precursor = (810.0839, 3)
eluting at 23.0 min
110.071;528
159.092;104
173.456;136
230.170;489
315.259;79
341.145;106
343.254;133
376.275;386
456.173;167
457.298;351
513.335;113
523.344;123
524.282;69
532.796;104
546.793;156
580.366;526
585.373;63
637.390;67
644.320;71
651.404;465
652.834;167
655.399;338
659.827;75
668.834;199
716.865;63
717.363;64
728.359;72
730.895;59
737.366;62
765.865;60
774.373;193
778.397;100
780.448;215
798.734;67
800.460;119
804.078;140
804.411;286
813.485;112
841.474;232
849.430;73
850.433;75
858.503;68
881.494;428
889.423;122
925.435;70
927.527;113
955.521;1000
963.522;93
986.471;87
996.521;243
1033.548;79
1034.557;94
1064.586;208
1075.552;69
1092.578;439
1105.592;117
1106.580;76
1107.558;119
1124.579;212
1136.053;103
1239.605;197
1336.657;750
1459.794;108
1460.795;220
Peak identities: 110.071 immonium H, 159.092 immonium W, 230.170 whole tag, 315.259 a1, 341.145 internal-PDQ, 343.254 b1, 376.275 y1, 456.173 internal-PDQD, 457.298 b2, 523.344 y2, 546.793 b7²⁺, 580.366 y3, 637.390 b4-H2O, 644.320 b9-NH3²⁺, 651.404 y4, 652.834 b9²⁺, 655.399 b4, 659.827 y10-H2O²⁺, 668.834 y10²⁺, 716.865 b10²⁺, 717.363 b10²⁺ iso1, 728.359 y11-H2O²⁺, 737.366 y11²⁺, 765.865 b11-NH3²⁺, 774.373 b11²⁺, 780.448 y5, 804.078 parent-H2O³⁺, 804.411 parent-NH3³⁺, 813.485 a5, 841.474 b5, 881.494 y6, 889.423 b13²⁺, 927.527 a6, 955.521 b6, 986.471 y15²⁺, 996.521 y7, 1064.586 a7, 1075.552 b7-NH3, 1092.578 b7, 1107.558 y8-NH3, 1124.579 y8, 1239.605 y9, 1336.657 y10
Matches:
- (tmt)-LNPTWNHPDQDTEAGFK(tmt) - high
Elemental formula: C103[13C]8H164N26[15N]2O33
Theoretical neutral mass: 2427.2225 Da
Mass error: +3.0 ppm
Explained intensity: 83%
Cleavages seen: 15 of 16
Order not shown by the fragments: P3-T4

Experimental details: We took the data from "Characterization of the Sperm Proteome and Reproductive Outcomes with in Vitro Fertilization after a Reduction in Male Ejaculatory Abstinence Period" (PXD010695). Origin (species): Homo sapiens. The sample: material: sperm from semen; clinical group: normal. Protein digestion was performed with trypsin. The instrument in this experiment was Orbitrap Fusion; ions were fragmented by HCD.